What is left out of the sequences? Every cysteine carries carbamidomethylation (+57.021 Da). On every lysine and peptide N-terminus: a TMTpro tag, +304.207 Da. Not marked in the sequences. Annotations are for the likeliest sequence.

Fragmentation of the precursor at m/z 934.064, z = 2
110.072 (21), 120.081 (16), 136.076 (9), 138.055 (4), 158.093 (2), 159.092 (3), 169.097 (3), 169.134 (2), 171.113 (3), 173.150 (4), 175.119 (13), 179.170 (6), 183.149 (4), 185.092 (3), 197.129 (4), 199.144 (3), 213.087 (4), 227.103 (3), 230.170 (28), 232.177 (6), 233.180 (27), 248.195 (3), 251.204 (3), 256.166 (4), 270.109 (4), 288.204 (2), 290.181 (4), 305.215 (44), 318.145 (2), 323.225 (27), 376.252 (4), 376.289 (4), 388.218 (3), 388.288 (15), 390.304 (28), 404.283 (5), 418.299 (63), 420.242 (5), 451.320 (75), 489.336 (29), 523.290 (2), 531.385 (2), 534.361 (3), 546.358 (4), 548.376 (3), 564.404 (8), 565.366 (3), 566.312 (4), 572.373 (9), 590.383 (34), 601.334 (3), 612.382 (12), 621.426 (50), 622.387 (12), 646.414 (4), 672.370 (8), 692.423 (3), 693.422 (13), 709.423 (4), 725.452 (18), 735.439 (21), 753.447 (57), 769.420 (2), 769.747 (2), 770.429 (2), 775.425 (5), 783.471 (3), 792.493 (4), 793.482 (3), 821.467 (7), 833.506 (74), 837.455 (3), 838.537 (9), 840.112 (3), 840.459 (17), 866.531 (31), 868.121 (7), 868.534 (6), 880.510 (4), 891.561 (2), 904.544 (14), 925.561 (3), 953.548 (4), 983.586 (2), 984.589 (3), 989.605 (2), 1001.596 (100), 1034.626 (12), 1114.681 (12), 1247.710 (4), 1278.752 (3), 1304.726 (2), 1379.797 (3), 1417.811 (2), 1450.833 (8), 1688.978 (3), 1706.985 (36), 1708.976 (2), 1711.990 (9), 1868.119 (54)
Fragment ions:
136.076 Imm-Y
169.097 PA internal
171.113 GL internal
185.092 PD-CO internal
213.087 PD internal
270.109 PDG internal
305.215 intact tag
390.304 a1
418.299 b1
451.320 y1
489.336 b2
564.404 y2
572.373 b3-H2O
590.383 b3
621.426 y3
725.452 a4
735.439 b4-H2O
753.447 b4
833.506 y5
838.537 a5
866.531 b5
904.544 y6
983.586 y7-H2O
1001.596 y7
1034.626 b7
1114.681 y8
Proposed sequence: IATYLPAPDGLK [99%]
Mods: only the fixed ones; Formula: C75[13C]14H145N15[15N]4O23; Monoisotopic mass: 1866.1112 Da; Cleavages seen: 10 of 11; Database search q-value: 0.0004; Observed mass: 1866.113 Da; Order not shown by the fragments: P8-D9

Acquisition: Organism of origin: Python bivittatus. The sample: material: heart ventricle tissue; mixed: pooled feeding timepoints (TMT multiplex). Proteolysis was carried out with trypsin. The data come from Q Exactive HF-X. Peaks come from MaxQuant's processed lists, in which most multiply charged fragments are given as 1+.